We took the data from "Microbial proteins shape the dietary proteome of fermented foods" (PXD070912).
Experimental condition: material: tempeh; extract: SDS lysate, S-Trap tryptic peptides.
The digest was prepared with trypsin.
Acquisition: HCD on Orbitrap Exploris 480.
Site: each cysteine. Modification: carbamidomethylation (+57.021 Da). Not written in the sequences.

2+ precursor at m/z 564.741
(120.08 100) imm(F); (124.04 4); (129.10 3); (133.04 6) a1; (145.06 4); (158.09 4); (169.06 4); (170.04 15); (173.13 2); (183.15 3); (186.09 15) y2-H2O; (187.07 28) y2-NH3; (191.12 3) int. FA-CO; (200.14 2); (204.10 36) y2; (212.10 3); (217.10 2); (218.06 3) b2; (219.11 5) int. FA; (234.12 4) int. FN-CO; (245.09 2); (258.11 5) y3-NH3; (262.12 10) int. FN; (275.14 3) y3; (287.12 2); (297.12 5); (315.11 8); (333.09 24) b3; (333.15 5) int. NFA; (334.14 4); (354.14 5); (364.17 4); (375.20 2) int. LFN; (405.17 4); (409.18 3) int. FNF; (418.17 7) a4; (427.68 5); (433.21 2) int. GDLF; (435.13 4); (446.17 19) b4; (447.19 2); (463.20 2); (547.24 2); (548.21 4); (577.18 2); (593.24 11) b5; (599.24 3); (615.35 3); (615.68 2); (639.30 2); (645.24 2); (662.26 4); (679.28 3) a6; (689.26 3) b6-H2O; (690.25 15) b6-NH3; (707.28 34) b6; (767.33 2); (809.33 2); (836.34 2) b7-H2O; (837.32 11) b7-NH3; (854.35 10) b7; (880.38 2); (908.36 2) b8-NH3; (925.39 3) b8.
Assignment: CGDLFNFANA
Confidence: 99%
Modified residues: only the fixed ones
Bond coverage: 7 of 9